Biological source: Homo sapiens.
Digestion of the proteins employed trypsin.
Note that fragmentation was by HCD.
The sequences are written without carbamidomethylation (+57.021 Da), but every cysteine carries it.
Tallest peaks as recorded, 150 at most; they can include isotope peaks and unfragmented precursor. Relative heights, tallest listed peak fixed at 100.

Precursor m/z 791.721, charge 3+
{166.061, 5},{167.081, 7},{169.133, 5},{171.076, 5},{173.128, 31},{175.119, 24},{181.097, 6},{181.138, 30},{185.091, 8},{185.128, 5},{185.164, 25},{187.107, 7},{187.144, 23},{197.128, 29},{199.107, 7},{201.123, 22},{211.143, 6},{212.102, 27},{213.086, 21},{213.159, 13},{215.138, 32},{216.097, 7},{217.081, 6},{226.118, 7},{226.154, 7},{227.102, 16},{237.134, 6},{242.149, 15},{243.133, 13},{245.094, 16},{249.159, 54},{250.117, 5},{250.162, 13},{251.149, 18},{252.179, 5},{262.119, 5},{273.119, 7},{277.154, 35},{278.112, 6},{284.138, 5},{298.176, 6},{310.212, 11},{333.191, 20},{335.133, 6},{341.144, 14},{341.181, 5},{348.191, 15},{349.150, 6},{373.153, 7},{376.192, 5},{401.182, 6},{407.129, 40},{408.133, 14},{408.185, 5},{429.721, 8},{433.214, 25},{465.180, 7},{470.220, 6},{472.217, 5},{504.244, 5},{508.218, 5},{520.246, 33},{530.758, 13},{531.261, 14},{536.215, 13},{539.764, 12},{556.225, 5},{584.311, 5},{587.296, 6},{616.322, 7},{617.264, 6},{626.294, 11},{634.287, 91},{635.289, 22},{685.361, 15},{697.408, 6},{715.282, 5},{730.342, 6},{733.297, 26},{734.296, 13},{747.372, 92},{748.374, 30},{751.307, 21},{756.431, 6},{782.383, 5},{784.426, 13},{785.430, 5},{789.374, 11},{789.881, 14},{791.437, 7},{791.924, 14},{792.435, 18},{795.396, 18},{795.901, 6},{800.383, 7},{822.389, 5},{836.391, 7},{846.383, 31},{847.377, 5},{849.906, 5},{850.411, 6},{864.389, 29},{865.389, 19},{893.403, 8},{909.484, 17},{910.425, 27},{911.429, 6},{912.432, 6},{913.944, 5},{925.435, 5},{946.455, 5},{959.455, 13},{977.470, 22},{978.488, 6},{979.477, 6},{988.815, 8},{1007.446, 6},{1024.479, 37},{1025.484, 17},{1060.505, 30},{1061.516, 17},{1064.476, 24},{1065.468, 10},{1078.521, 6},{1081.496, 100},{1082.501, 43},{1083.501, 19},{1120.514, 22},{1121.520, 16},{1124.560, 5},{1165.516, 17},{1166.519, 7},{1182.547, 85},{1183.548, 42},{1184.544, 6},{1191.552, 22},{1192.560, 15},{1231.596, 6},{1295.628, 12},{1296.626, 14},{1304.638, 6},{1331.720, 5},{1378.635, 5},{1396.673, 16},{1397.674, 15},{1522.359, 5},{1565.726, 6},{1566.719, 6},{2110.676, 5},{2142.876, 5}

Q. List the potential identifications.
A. YGPM[Oxidation]AGGTLLTLTGNYLNSGNSR
Confidence in the match: firm
Not ruled out: none close

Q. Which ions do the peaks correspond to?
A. 175.119 y1, 187.144 internal-TL-CO, 197.128 internal-TL-H2O, 215.138 internal-TL, 216.097 internal-GGT, 245.094 internal-PM[Oxidation], 249.159 internal-YL-CO, 250.117 internal-NY-CO, 250.162 internal-YL-CO 13C, 273.119 internal-TGN, 277.154 internal-YL, 278.112 internal-NY, 335.133 internal-GNY, 373.153 internal-GPM[Oxidation]A, 376.192 y3, 401.182 b4-CH4SO, 433.214 y4, 465.180 b4, 472.217 b5-CH4SO, 508.218 a5, 520.246 y5, 536.215 b5, 617.264 y6-NH3, 634.287 y6, 635.289 y6 13C, 730.342 y7-NH3, 733.297 b8-H2O, 734.296 b8-H2O 13C, 747.372 y7, 748.374 y7 13C, 751.307 b8, 836.391 a9, 846.383 b9-H2O, 864.389 b9, 865.389 b9 13C, 893.403 y8-NH3, 910.425 y8, 911.429 y8 13C, 912.432 y8 13C2, 959.455 b10-H2O, 977.470 b10, 1007.446 y9-NH3, 1024.479 y9, 1025.484 y9 13C, 1060.505 b11-H2O, 1061.516 b11-H2O 13C, 1064.476 y10-NH3, 1078.521 b11, 1081.496 y10, 1082.501 y10 13C, 1083.501 y10 13C2, 1165.516 y11-NH3, 1166.519 y11-NH3 13C, 1182.547 y11, 1183.548 y11 13C, 1184.544 y11 13C2, 1295.628 y12, 1296.626 y12 13C, 1396.673 y13, 1397.674 y13 13C

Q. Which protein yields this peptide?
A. Hepatocyte growth factor receptor (MET, P08581), residues 666 to 688.

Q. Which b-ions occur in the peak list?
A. b4, b5, b8, b9, b10 and b11.

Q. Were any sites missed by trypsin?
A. Zero missed sites.